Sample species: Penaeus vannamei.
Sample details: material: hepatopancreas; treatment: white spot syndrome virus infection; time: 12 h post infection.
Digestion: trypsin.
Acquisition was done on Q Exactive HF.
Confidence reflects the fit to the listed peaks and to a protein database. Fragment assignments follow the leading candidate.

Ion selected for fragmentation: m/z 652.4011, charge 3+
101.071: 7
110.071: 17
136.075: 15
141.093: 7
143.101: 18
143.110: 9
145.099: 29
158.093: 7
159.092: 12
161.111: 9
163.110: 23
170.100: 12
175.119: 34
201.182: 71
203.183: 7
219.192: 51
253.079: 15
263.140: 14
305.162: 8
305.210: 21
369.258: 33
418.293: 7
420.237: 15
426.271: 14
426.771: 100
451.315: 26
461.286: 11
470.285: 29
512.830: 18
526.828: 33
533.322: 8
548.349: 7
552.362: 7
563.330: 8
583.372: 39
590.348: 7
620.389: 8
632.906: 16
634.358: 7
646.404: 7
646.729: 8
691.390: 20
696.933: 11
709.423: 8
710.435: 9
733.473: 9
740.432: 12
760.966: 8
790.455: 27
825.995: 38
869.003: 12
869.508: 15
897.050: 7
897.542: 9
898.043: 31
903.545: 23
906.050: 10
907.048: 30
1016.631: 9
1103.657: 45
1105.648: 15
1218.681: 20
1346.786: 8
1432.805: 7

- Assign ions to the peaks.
  immonium Q = 101.071, y(1)-NH3 = 158.093, y(1) = 175.119, y(2)-NH3 = 305.162, intact tag = 305.210, b(1)++ = 369.258, b(2)++ = 426.771, b(3)-H2O++ = 461.286, b(3)++ = 470.285, b(4)++ = 526.828, y(4) = 563.330, b(5)++ = 583.372, b(6)++ = 632.906, precursor-H2O+++ = 646.404, precursor-NH3+++ = 646.729, y(5) = 691.390, b(7)++ = 696.933, b(8)++ = 760.966, y(6) = 790.455, y(7) = 903.545, y(8) = 1016.631, y(9) = 1103.657, y(10) = 1218.681

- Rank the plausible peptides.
  (itraq8)-K(itraq8)DSLLVQQLFR
Assignment confidence: 0.99

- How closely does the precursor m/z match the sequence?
  Calc. m/z 652.4014, error -0.5 ppm.

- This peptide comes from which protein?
  Spectrin alpha chain (C7M84_018870, A0A3R7LUE4), residues 785 to 795.

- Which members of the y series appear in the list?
  y1, y4, y5, y6, y7, y8, y9 and y10.